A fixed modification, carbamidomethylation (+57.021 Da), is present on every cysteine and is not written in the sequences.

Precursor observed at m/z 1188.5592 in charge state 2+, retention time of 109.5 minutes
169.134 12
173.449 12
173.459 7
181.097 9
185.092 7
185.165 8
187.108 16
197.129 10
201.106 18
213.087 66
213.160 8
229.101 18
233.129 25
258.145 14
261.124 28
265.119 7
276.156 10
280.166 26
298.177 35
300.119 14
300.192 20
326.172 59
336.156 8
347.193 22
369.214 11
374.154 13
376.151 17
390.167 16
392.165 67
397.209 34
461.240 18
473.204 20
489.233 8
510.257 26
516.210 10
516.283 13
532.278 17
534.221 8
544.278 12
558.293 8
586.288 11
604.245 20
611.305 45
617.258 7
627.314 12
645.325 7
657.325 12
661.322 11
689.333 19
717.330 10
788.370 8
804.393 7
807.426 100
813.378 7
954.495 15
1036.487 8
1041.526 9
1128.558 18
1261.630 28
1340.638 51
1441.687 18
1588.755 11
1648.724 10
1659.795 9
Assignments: y2 +EK = 276.16 | y3 +A = 347.19 | y4 +Y = 510.26 | y5 +T = 611.31 | y7 +PV = 807.43 | y8 +F = 954.50 | y9 +S = 1041.53 | y10 +S = 1128.56 | y12 +PD = 1340.64 | y13 +T = 1441.69 | y14 +F = 1588.76 | y15 +A = 1659.80 | b2 +MP = 229.10 | b3 +Y = 392.17 | b5 +PD = 604.25 | b6 +I = 717.33 | b7 +A = 788.37 | b9 +FT = 1036.49 | y2-H2O = 258.15 | b3-H2O = 374.15 | b15-H2O = 1648.72 | a2 = 201.11 | a6 = 689.33 | int. PV-CO = 169.13 | int. PD-CO = 185.09 | int. PV = 197.13 | int. PD = 213.09 | int. PY-CO = 233.13 | int. PY = 261.12 | int. TY = 265.12 | int. PVT-H2O = 280.17 | int. PVT = 298.18 | int. PDS = 300.12 | int. PDI = 326.17 | int. TYA = 336.16 | int. YPD = 376.15 | int. PDIA = 397.21 | int. PVTY = 461.24 | int. PYPD = 473.20 | int. YPDI = 489.23 | int. PVTYA = 532.28 | int. PDSSF = 534.22 | int. PDIAF = 544.28 | int. PYPDI = 586.29 | int. PDIAFT = 645.33 | int. PYPDIA = 657.33 | int. PVTYAE = 661.32
Match: MPYPDIAFTPDSSFPVTYAEK, 0.99
Modified residues: none; Molecular formula: C111H158N22O34S; Monoisotopic mass: 2375.1032 Da; Precursor error: +0.3 ppm; Intensity explained: 83%; Protein's organism: Fusobacterium nucleatum; Observed mass: 2375.104 Da

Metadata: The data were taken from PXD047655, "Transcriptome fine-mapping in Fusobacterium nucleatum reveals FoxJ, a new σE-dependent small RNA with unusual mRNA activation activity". The analysed material came from Fusobacterium nucleatum subsp. nucleatum ATCC 23726. Conditions of this sample: strain: ATCC 23726; material: cells; genome: NZ_CP028109.1. Cleaved with trypsin. Tandem mass spectra were obtained on Orbitrap Fusion by means of HCD fragmentation.